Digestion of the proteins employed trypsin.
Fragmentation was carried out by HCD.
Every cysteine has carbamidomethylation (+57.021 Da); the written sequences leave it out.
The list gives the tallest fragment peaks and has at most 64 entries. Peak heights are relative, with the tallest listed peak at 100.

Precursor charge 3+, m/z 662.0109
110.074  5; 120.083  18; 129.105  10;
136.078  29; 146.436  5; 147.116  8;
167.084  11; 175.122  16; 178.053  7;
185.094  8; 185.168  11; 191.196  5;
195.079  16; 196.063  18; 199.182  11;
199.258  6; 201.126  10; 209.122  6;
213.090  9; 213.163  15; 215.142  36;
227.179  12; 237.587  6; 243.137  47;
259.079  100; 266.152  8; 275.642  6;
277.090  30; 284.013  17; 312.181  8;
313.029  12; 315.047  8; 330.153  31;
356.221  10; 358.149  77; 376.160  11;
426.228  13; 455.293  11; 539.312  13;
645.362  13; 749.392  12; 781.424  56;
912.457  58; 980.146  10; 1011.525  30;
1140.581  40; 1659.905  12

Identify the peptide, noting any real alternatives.
EM(ox)VLLEIEVMNQLNHR, very high, 99%

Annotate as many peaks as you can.
- 110.07: Imm-H
- 175.12: y1
- 213.09: b2-CH4SO
- 259.08: b2-H2O
- 277.09: b2
- 312.18: y2
- 356.22: int LLE
- 358.15: b3-H2O
- 376.16: b3
- 426.23: y3
- 455.29: int VLLE
- 539.31: y4
- 781.42: y6
- 912.46: y7
- 1011.53: y8
- 1140.58: y9

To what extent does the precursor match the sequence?
A theoretical m/z of 662.0045 puts the error at +9.6 ppm.

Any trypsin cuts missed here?
No.

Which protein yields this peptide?
Myosin light chain kinase 2, skeletal/cardiac muscle (MYLK2, Q9H1R3), residues 325 to 340.